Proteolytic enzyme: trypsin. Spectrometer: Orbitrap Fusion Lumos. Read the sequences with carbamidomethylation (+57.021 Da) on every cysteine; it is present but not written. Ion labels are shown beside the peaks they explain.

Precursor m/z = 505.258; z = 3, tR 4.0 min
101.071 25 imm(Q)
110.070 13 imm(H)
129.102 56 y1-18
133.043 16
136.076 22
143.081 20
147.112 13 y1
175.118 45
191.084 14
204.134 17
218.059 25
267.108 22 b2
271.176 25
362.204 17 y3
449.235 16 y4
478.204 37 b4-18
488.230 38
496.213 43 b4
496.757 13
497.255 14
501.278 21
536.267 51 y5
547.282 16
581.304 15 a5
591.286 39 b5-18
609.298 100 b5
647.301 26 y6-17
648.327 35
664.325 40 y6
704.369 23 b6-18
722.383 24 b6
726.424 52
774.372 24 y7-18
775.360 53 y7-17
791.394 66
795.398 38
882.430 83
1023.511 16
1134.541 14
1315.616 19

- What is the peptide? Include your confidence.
  EHTQLLQQSSSQK - 99%

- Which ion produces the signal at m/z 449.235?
  Ion: y4. m/z: 449.235. Corresponds to the last 4 residues (SSQK), charge 1+.

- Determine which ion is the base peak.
  m/z 609.298 corresponds to b5, i.e. the first 5 residues (EHTQL), charge 1+.

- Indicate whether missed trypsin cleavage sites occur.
  Zero missed sites.

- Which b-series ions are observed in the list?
  b2, b4, b5 and b6.